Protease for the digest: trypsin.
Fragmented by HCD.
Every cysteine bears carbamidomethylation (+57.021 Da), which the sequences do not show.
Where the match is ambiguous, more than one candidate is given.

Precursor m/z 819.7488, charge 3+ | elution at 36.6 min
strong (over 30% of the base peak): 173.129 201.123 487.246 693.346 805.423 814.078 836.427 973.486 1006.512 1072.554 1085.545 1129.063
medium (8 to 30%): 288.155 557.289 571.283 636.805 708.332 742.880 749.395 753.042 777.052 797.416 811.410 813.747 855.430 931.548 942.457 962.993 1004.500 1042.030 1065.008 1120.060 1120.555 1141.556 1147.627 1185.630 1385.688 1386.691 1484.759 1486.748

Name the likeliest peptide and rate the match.
1) SLSSASSLDRHMLVHSGERPYK (near certain)

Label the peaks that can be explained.
y6 = 749.395; y7 = 836.427; y8 = 973.486; y8++ = 487.246; y9 = 1072.554; y10 = 1185.630; y13++ = 805.423; y16++ = 962.993; y17++ = 1006.512; y18++ = 1042.030; y19++ = 1085.545; y20++ = 1129.063; y20+++ = 753.042; b2 = 201.123; b3 = 288.155; b10 = 1004.500; b11 = 1141.556; b11++ = 571.283; b12++ = 636.805; b13 = 1385.688; b13++ = 693.346; b14 = 1484.759; b14++ = 742.880; b15++ = 811.410; y20-H2O++ = 1120.060; y20-NH3++ = 1120.555; a2 = 173.129; precursor-H2O+++ = 813.747; precursor-NH3+++ = 814.078; b13 M+1 = 1386.691